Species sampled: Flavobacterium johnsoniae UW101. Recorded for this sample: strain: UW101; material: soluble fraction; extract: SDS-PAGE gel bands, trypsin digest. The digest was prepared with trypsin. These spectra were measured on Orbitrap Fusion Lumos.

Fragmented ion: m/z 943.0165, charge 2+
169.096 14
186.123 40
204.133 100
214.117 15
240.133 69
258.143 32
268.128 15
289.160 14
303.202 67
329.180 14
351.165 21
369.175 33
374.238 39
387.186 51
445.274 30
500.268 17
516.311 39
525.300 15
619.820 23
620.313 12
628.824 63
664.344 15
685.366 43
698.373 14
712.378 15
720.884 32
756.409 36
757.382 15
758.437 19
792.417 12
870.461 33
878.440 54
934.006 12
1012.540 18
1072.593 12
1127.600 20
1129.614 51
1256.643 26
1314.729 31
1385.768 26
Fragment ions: 186.123: y2-H2O; 204.133: y2; 214.117: int. NV; 240.133: b2-H2O; 258.143: b2; 303.202: y3; 369.175: b3-H2O; 374.238: y4; 387.186: b3; 445.274: y5; 500.268: b4; 516.311: y6; 619.820: b11-H2O^2; 620.313: b11-NH3^2; 628.824: b11^2; 685.366: b12^2; 720.884: b13^2; 756.409: b14^2; 758.437: y8; 934.006: p-H2O^2; 1072.593: y11; 1127.600: b10; 1129.614: y12; 1256.643: b11; 1314.729: y13; 1385.768: y14
Best candidate: EKEIAK(+57.02)GTNVEIAAAVGK (fairly high, 90%)
PTMs: carbamidomethylation on K6
Elemental formula: C81H141N23O28
Calculated mass: 1884.0316 Da
Precursor mass error: -7.0 ppm
Explained intensity: 78%
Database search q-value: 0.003
Source protein: Large ribosomal subunit protein uL18 (rplR, A5FN05)
Residues: 58-75
Organism: Flavobacterium johnsoniae
Measured neutral mass: 1884.018 Da